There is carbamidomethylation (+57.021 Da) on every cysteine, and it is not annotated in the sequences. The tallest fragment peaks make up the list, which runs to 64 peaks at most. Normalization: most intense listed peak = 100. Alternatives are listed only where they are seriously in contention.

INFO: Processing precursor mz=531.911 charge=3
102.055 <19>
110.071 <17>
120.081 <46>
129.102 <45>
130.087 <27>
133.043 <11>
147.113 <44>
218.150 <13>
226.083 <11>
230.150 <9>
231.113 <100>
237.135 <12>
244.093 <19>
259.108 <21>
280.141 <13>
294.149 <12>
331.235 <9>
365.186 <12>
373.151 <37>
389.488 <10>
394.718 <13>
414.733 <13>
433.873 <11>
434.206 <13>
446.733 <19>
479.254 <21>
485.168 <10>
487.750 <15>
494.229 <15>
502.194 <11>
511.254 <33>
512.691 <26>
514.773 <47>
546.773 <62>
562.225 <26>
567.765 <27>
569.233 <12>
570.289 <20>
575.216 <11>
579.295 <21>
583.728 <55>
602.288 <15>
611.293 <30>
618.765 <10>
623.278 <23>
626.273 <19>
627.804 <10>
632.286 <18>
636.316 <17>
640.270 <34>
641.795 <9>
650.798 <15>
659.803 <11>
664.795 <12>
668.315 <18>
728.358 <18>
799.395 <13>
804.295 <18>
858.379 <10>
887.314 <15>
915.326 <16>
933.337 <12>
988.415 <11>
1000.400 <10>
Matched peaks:
y1+	147.11
y2+	294.15
y3+	365.19
y4+	494.23
y5+	623.28
y7++	446.73
y8++	511.25
y9++	546.77
y10++	611.29
y11++	668.32
b2+	259.11
b3+	373.15
b4+	502.19
b7+	858.38
b11++	650.80
y1-H2O+	129.10
y1-NH3+	130.09
y2-CH4SO+	230.15
y7-CH4SO++	414.73
y8-CH4SO++	479.25
y9-CH4SO++	514.77
y10-CH4SO++	579.30
y10-H2O++	602.29
y11-CH4SO++	636.32
y11-NH3++	659.80
b4-NH3+	485.17
b11-H2O++	641.80
a2+	231.11
int(NE-H2O)	226.08
int(NE)	244.09
Imm-E	102.06
Imm-F	120.08
Match: (pyro)-EFNEAERLEEAM(ox)K - firm
Formula: C67H104N18O25S
Theoretical neutral mass: 1592.7141 Da
Measured neutral mass: 1592.711 Da
Order not fixed by the main ion series: E1-F2

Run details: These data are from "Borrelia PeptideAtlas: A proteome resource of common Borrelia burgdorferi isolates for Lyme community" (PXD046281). The sample under study is from Borreliella burgdorferi. Conditions of this sample: run type: fraction series; strain: B31-5A4; extract: total proteome, high pH reversed-phase fractionation; fraction: fraction 8.